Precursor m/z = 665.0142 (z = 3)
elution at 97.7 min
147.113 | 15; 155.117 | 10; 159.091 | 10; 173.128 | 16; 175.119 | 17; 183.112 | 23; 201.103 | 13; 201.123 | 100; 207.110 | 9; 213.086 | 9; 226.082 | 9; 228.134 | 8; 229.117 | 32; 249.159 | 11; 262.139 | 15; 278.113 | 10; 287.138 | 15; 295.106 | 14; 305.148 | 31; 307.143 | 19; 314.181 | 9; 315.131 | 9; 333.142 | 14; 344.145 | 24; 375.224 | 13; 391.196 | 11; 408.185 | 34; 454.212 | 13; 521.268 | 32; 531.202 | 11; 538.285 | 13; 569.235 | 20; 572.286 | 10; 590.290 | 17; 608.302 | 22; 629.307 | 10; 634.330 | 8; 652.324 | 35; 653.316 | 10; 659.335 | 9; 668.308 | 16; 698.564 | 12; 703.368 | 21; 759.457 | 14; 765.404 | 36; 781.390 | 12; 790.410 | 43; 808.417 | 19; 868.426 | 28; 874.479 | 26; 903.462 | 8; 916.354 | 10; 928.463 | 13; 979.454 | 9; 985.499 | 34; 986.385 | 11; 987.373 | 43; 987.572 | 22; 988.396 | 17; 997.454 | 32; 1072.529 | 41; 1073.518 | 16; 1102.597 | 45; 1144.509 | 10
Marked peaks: 147.113 y(1), 262.139 y(2), 295.106 b(2), 375.224 y(3), 391.196 internal YIN, 408.185 b(3), 521.268 b(4), 538.285 y(4), 590.290 b(5)-H2O, 608.302 b(5), 634.330 y(5)-H2O, 652.324 y(5), 659.335 precursor-NH3^3, 703.368 b(6)-H2O, 765.404 y(6), 790.410 b(7)-H2O, 808.417 b(7), 928.463 y(7), 985.499 y(8), 1072.529 y(9)
Likeliest peptide: (ac)-DHLLSISLSGYINYLDK (prob. 0.85)
Mods: acetylation on the N-terminus
Molecular formula: C91H141N21O29
Error: +0.2 ppm
Matched intensity: 36%
Bonds covered: 14 of 16
Precursor neutral mass: 1992.021 Da

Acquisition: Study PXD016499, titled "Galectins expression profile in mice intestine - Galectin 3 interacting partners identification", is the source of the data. Organism of origin: Mus musculus. Sample conditions: strain: C57BL/6; material: jejunum enterocytes. Enzymatic digestion was performed using trypsin. The data were collected using HCD fragmentation.